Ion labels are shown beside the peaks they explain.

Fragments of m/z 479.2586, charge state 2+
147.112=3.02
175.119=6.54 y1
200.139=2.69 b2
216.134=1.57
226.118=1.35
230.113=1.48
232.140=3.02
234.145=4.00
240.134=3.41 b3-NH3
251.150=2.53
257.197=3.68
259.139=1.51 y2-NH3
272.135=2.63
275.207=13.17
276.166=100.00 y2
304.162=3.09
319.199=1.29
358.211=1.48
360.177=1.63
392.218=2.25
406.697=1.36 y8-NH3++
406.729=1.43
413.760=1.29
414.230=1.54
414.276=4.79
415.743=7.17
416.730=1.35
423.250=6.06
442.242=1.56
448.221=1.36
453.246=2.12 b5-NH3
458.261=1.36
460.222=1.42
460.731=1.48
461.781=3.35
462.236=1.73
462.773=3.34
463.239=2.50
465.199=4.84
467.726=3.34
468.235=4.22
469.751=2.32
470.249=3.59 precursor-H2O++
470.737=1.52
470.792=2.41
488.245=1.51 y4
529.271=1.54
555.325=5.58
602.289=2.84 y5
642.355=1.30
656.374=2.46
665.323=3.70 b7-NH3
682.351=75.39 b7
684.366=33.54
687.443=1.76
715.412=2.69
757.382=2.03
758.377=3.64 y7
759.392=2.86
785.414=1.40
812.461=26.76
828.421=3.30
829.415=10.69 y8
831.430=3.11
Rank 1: KAGVNPDTR
Confidence: 99%
Next best: -
Modifications: none
Molecular formula: C39H68N14O14
Monoisotopic mass: 956.5039 Da
Precursor mass error: -1.4 ppm
Cleavages seen: 6 of 8

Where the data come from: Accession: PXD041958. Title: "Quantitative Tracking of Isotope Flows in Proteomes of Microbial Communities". Conditions of this sample: organism: acid mine drainage microbial community; material: biofilm; time: time point 0; setting: laboratory bioreactor, 40 °C, aerobic. The proteins had been digested by trypsin. Mass spectrometer: LTQ Orbitrap Velos. Fragmentation method: CID.